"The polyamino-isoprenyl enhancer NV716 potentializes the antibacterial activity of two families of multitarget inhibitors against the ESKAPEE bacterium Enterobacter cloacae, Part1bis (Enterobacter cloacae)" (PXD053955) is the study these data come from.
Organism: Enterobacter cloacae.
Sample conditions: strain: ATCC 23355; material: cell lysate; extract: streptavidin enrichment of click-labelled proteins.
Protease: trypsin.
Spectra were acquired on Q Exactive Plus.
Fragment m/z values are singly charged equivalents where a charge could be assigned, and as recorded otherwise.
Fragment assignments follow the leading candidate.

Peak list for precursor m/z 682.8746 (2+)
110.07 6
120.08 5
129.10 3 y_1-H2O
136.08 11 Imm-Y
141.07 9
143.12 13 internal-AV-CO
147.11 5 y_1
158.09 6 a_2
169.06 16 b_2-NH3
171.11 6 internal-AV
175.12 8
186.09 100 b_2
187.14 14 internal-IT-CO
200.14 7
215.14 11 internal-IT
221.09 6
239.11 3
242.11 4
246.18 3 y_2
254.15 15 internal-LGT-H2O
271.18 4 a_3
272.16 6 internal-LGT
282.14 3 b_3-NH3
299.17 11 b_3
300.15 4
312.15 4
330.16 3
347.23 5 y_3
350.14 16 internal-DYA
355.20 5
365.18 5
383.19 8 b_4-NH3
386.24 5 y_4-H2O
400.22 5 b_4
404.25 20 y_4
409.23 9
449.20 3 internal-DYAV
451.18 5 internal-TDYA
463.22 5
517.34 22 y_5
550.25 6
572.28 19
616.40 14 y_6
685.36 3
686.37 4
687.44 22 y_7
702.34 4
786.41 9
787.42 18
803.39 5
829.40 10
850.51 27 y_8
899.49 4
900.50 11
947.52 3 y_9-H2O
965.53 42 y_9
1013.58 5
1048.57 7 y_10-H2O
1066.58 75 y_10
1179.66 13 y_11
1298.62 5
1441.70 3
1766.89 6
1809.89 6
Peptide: ANITDYAVLGTVK (99%)
Theoretical neutral mass: 1363.7347 Da
Mass error: -0.1 ppm
Share of listed intensity explained: 72%
Backbone bonds with an ion: 11 of 12
Protein: Isoleucine--tRNA ligase (ileS, A0A7H8U9I7)
Organism: Enterobacter cloacae
Residues whose order the peaks leave open: A1-N2